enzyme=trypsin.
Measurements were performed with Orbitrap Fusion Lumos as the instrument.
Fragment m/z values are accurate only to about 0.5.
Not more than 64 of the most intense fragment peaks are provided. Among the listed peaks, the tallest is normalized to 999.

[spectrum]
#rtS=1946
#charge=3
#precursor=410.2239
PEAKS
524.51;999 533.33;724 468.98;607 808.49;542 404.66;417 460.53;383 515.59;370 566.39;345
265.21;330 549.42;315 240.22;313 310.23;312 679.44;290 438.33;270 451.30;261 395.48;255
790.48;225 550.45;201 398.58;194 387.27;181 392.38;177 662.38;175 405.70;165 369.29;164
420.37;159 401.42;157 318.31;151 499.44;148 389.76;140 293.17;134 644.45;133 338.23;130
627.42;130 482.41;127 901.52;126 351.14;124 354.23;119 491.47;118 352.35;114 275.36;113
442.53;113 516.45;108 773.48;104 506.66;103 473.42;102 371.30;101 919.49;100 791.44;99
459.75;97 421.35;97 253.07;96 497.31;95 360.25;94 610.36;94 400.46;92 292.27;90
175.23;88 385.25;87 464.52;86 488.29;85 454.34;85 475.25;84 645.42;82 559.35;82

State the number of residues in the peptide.
The peptide is 9 residues long.

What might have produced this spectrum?
YEKELQKYK
Match probability: 99%

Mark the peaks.
y8^2 at 533.33, y7^2 at 468.98, y6 at 808.49, b7^2 at 460.53, y4 at 566.39, a2 at 265.21, y2 at 310.23, y5 at 679.44, y3 at 438.33, b2 at 293.17, b7-18 at 901.52, b6-18 at 773.48, b7 at 919.49

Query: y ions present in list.
y2, y3, y4, y5, y6, y7 and y8.

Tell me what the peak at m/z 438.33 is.
The peak at m/z 438.33 is the ion y3, which here means the last 3 residues (KYK), charge 1+.

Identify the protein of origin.
ATP synthase subunit d, mitochondrial (ATP5PD, A0A6J0UPL3), residues 115 to 123.